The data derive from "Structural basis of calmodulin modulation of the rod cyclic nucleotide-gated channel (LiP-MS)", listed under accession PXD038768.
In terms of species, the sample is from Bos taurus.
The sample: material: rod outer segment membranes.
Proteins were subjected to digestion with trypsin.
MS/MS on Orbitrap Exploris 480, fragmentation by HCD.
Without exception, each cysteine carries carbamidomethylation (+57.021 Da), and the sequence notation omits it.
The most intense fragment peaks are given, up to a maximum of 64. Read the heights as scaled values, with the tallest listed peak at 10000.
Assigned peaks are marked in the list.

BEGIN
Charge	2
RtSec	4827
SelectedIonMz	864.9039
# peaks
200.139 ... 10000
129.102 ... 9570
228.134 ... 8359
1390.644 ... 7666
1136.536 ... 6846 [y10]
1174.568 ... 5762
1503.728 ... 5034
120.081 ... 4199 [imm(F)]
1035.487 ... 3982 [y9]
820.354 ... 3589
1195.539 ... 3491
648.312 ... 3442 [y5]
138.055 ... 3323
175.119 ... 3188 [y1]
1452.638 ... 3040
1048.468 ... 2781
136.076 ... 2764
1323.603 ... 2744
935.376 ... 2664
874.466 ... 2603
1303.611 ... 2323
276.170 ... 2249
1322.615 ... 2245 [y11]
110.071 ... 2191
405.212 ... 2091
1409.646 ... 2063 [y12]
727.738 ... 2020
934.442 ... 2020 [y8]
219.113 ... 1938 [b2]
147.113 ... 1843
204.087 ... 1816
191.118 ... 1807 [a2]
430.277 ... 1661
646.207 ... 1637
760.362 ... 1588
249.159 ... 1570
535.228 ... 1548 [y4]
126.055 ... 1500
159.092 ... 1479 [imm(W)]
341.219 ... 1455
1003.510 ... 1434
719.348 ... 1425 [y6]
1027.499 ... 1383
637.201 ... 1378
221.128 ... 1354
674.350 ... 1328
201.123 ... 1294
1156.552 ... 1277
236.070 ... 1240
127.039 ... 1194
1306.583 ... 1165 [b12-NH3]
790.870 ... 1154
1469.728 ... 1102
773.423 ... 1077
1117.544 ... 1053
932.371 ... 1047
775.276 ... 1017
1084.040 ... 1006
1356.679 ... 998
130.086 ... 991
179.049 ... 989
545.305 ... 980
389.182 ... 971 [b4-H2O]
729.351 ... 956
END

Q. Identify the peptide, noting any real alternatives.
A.
- AFTSWTTNTAIEACR - confident, 99%

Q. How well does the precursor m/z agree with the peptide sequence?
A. The calculated m/z is 864.9041, so the error is -0.3 ppm.

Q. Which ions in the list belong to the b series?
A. b2.

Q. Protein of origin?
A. Peroxisomal acyl-coenzyme A oxidase 1 (ACOX1, Q3SZP5), residues 379 to 393.